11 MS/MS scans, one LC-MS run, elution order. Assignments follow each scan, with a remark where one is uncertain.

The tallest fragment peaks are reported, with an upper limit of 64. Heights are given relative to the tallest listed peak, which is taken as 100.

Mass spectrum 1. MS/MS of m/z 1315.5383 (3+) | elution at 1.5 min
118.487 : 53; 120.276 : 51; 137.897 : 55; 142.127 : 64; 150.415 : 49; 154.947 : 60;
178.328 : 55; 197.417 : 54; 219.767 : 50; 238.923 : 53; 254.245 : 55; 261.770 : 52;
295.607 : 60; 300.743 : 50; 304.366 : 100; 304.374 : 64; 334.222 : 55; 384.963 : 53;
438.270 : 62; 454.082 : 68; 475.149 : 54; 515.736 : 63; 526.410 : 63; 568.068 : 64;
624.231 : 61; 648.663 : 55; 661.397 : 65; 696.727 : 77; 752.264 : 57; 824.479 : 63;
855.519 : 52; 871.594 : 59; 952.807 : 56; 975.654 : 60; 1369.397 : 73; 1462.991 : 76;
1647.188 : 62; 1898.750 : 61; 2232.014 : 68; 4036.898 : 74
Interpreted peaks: no assignments
Assignment: no reliable match

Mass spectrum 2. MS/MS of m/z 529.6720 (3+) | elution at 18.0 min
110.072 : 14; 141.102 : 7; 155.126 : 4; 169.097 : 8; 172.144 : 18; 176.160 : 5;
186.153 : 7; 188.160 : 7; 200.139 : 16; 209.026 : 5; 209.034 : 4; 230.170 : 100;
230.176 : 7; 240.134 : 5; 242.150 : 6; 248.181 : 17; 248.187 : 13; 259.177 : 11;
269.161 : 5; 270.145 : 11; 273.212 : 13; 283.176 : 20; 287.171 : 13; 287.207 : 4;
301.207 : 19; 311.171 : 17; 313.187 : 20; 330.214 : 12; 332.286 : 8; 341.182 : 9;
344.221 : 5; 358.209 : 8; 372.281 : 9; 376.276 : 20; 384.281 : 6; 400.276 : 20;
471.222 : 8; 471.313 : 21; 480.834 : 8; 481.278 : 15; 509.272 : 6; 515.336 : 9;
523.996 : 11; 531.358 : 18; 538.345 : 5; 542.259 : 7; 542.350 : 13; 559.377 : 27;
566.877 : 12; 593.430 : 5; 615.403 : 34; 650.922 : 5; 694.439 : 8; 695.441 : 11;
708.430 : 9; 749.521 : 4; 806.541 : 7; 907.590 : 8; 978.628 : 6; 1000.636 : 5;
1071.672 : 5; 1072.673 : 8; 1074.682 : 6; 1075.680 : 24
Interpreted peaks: no assignments
Assignment: not identified

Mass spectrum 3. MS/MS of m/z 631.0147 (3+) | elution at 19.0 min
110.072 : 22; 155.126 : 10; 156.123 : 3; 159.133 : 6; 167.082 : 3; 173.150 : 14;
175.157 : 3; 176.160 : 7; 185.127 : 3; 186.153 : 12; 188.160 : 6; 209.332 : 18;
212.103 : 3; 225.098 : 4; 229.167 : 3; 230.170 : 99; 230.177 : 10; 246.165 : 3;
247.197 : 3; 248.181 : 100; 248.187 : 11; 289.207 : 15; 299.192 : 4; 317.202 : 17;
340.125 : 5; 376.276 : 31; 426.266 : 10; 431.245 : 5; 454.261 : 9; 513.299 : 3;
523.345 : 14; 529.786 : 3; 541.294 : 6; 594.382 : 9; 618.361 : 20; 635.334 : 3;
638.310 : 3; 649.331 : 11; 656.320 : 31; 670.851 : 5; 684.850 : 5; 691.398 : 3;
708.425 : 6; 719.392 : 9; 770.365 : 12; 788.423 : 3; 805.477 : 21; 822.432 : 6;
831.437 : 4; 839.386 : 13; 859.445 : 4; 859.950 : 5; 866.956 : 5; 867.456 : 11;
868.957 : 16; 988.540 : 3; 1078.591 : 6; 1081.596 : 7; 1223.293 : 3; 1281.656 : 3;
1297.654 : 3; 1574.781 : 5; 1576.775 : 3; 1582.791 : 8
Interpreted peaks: no assignments
Assignment: no peptide assigned

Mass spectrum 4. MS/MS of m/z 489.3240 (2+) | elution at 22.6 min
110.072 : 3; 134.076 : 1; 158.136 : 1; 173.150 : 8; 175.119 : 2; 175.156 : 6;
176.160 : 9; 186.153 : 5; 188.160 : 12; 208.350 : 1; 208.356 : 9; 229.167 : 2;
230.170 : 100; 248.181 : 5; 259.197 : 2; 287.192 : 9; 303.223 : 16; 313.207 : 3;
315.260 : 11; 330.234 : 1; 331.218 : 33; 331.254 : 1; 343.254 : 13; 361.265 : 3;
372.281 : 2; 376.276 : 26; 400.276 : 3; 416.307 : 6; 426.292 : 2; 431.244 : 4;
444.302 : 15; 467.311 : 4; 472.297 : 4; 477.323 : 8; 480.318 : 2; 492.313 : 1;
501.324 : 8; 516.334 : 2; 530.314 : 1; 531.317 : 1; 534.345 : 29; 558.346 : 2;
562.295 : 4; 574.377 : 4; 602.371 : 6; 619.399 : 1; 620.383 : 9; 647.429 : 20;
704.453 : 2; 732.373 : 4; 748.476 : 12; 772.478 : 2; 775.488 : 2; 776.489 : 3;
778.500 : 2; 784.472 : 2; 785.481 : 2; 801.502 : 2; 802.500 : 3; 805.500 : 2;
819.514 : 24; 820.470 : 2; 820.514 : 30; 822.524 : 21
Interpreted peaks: no assignments
Assignment: unknown

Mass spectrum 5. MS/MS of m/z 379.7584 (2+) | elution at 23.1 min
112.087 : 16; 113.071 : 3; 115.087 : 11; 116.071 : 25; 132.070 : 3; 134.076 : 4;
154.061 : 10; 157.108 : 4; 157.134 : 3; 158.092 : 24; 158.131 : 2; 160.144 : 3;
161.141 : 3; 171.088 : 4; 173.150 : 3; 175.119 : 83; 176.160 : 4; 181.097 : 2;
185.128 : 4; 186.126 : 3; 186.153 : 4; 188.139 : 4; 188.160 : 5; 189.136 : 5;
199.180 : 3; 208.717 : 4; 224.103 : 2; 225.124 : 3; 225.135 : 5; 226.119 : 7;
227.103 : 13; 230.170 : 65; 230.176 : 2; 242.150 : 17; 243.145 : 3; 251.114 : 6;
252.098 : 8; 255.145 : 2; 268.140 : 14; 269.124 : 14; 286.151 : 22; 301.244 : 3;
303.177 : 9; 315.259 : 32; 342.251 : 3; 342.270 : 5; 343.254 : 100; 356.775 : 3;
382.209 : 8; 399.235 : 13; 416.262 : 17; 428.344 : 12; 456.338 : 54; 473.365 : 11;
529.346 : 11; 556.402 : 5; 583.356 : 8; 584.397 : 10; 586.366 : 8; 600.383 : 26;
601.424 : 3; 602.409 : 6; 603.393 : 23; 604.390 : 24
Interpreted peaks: no assignments
Assignment: no confident match

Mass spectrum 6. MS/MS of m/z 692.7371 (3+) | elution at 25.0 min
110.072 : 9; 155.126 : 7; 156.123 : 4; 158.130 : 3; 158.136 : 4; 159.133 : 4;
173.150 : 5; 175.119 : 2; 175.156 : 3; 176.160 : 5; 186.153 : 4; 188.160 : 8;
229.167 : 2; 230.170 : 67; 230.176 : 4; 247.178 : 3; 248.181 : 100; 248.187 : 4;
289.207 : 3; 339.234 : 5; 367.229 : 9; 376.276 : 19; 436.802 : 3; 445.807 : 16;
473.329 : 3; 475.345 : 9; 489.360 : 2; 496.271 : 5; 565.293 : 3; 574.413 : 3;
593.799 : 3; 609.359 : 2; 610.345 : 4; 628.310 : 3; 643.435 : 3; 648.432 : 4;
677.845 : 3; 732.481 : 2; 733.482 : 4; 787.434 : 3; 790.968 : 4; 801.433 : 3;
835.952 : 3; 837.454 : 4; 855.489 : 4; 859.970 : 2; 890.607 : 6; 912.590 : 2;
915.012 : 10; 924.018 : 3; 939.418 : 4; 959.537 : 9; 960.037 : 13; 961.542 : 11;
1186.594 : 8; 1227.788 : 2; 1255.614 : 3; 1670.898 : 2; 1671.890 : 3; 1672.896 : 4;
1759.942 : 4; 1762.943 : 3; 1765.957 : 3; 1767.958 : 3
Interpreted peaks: no assignments
Assignment: not identified

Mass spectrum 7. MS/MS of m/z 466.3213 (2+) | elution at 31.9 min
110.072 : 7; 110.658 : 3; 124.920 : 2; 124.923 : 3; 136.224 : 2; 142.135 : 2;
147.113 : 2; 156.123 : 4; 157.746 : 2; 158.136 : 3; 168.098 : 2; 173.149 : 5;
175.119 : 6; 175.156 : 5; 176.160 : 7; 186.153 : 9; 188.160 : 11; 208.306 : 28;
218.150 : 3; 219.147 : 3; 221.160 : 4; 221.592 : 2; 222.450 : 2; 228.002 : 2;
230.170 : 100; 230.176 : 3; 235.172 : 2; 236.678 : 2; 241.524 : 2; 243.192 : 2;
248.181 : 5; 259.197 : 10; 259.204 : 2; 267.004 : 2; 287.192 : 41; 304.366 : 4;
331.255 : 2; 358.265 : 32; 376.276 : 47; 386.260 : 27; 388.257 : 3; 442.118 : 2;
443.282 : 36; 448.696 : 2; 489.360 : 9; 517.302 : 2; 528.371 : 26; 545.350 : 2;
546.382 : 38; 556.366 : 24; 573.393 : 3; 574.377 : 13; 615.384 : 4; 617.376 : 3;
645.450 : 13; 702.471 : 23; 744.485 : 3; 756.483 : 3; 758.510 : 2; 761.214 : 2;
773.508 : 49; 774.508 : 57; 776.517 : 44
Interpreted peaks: no assignments
Assignment: no confident match

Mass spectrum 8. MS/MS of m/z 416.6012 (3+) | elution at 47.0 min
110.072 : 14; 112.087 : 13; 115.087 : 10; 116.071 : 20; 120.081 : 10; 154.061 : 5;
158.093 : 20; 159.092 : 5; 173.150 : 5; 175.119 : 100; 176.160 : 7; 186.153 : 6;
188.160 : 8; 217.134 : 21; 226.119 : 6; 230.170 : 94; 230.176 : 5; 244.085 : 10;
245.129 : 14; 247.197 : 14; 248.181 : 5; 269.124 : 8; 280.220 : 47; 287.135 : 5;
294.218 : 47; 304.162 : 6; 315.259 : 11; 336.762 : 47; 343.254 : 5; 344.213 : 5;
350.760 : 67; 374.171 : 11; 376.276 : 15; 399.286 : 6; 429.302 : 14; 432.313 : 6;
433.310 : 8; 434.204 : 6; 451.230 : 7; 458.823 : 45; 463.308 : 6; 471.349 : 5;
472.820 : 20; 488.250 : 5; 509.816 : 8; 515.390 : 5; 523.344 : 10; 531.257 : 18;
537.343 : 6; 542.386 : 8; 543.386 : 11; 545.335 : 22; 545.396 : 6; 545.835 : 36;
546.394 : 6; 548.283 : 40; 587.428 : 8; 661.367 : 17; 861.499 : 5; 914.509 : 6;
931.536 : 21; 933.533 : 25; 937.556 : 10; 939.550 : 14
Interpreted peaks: no assignments
Assignment: no reliable match

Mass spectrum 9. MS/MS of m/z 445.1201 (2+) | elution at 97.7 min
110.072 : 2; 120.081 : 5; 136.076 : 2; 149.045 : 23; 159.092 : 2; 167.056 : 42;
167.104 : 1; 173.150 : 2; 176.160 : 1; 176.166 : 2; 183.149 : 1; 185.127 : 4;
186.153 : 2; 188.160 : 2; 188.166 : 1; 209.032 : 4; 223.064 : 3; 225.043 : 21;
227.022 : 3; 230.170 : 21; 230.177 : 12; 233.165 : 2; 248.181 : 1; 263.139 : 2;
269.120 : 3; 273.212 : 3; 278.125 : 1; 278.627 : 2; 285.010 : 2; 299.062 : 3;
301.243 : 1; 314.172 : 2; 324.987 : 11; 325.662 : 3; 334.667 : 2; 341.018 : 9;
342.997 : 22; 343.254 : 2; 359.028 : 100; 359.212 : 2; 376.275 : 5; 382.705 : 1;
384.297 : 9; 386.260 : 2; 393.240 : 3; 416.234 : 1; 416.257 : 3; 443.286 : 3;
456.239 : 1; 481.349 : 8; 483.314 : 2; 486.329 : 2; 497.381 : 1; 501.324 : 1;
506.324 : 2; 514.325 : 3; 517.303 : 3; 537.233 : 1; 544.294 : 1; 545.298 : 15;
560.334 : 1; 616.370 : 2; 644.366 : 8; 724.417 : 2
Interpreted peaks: no assignments
Assignment: not identified

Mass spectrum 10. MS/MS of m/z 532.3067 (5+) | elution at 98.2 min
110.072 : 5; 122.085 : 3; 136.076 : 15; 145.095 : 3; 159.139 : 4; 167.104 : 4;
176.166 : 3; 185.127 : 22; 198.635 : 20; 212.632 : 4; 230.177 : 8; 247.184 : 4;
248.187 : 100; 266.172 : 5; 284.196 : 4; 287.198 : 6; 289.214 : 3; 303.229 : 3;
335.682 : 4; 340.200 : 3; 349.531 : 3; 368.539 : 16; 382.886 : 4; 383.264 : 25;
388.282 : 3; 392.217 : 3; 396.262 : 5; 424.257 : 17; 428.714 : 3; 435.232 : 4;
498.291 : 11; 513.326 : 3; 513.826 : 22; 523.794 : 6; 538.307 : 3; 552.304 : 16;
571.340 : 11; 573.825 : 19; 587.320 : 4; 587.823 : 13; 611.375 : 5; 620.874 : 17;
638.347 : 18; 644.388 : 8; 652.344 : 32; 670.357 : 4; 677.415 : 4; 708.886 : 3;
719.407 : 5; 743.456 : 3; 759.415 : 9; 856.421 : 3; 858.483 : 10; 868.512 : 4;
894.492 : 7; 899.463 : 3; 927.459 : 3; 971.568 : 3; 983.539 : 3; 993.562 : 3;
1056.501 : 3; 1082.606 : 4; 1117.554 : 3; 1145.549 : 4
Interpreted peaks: no assignments
Assignment: no confident match

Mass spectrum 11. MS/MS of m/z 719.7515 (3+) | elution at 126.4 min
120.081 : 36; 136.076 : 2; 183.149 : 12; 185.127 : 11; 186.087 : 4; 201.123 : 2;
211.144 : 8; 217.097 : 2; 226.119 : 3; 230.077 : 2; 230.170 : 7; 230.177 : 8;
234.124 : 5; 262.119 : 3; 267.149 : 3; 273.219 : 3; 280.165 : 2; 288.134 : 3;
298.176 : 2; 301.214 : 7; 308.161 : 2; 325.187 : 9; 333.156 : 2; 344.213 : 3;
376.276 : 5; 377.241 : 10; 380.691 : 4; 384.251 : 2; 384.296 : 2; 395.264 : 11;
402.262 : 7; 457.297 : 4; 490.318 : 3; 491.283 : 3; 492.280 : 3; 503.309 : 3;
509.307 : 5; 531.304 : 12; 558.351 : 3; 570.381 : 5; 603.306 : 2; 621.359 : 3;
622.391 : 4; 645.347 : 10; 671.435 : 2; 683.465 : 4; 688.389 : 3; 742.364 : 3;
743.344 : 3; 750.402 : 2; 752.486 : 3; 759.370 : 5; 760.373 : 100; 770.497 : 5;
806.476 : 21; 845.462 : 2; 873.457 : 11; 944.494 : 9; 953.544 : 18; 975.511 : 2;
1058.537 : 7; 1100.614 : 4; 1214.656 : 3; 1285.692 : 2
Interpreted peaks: {"230.170": "tag ion", "344.213": "b(1)", "376.276": "y(1)", "457.297": "b(2)", "490.318": "y(2)", "570.381": "b(3)", "621.359": "y(3)", "683.465": "b(4)", "750.402": "y(4)", "752.486": "b(5)-H2O", "770.497": "b(5)", "975.511": "y(6)"}
Assignment: (tmt)-NILLSIGELPQEMNK(tmt) - 90%
Protein match: Microsomal triglyceride transfer protein large subunit (MTTP, P55157)

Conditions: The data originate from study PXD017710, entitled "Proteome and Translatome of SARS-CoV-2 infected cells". Material from Homo sapiens was analysed. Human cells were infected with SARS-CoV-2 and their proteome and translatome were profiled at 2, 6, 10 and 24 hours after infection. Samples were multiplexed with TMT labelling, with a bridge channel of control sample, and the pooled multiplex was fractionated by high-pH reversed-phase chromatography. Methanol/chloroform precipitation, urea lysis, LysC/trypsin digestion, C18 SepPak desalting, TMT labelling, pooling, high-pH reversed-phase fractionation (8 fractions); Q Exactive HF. Experimental condition: run type: fraction series; material: cells; fraction: 6. Proteins were proteolysed with trypsin. Fragmentation was carried out by HCD, with Q Exactive HF as the instrument.